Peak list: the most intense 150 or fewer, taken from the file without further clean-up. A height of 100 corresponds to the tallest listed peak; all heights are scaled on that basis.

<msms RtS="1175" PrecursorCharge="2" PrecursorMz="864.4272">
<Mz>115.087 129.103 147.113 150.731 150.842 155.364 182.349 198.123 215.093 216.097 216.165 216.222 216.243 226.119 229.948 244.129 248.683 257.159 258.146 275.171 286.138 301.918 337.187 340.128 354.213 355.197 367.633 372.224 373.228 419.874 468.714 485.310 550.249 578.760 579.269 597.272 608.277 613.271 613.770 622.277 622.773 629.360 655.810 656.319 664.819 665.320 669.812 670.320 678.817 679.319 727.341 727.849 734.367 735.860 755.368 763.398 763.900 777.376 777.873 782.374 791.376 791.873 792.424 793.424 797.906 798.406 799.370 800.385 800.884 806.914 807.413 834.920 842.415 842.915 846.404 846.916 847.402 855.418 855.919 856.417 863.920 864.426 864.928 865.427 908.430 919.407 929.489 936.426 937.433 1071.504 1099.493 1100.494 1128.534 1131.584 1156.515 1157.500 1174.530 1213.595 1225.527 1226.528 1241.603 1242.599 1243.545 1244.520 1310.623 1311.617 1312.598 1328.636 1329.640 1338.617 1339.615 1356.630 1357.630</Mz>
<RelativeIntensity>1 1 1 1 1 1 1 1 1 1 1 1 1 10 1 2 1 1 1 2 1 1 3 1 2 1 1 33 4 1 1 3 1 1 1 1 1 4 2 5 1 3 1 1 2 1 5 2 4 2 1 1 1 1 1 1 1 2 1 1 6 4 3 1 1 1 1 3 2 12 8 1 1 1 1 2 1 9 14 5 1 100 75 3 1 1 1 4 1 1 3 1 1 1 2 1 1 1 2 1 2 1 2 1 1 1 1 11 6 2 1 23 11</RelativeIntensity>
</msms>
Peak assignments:
| m/z | ion |
|---|---|
| 147.113 | y1 +K |
| 275.171 | y2 +Q |
| 372.224 | y3 +P |
| 485.310 | y4 +L |
| 629.360 | y6 +GS |
| 792.424 | y7 +Y |
| 929.489 | y8 +H |
| 1131.584 | y10 +TT |
| 763.398 | y13++ +HTR |
| 806.914 | y14++ +S |
| 340.128 | b3 +DSH |
| 597.272 | b5 +TR |
| 799.370 | b7 +TT |
| 936.426 | b8 +H |
| 468.714 | b8++ |
| 1099.493 | b9 +Y |
| 550.249 | b9++ |
| 1156.515 | b10 +G |
| 578.760 | b10++ |
| 1243.545 | b11 +S |
| 622.277 | b11++ |
| 1356.630 | b12 +L |
| 678.817 | b12++ |
| 727.341 | b13++ +P |
| 791.376 | b14++ +Q |
| 129.103 | y1-H2O |
| 257.159 | y2-H2O |
| 258.146 | y2-NH3 |
| 354.213 | y3-H2O |
| 355.197 | y3-NH3 |
| 797.906 | y14-H2O++ |
| 798.406 | y14-NH3++ |
| 919.407 | b8-NH3 |
| 1225.527 | b11-H2O |
| 613.271 | b11-H2O++ |
| 1338.617 | b12-H2O |
| 669.812 | b12-H2O++ |
| 782.374 | b14-H2O++ |
| 908.430 | a8 |
| 1071.504 | a9 |
| 1328.636 | a12 |
| 855.418 | parent-H2O++ |
| 855.919 | parent-NH3++ |
| 864.426 | parent++ |
| 198.123 | internal-PQ-CO |
| 226.119 | internal-PQ |
| 373.228 | y3 iso1 |
| 613.770 | b11-H2O++ iso1 |
| 679.319 | b12++ iso1 |
| 727.849 | b13++ iso1 |
| 763.900 | y13++ iso1 |
| 791.873 | b14++ iso1 |
| 793.424 | y7 iso1 |
| 807.413 | y14++ iso1 |
| 856.417 | parent-NH3++ iso1 |
| 864.928 | parent++ iso1 |
| 865.427 | parent++ iso2 |
| 937.433 | b8 iso1 |
| 1100.494 | b9 iso1 |
| 1226.528 | b11-H2O iso1 |
| 1329.640 | a12 iso1 |
| 1339.615 | b12-H2O iso1 |
| 1357.630 | b12 iso1 |
Matches:
1) DSHTRTTHYGSLPQK [firm, 99%]
Mods: none
Precursor error: +0.7 ppm
Cleavages seen: 12 of 14
From protein: Myelin basic protein (Mbp, P04370)
Neutral mass: 1726.840 Da
Order not shown by the fragments: T4-R5

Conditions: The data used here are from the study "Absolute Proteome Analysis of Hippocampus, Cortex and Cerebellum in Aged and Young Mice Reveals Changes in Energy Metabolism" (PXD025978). Sample from Mus musculus. Sample details: strain: C57BL/10J; extract: SDS lysate, MED FASP LysC and trypsin digest. The enzyme used for digestion was trypsin. The instrument was Q Exactive HF, and the fragmentation method was HCD.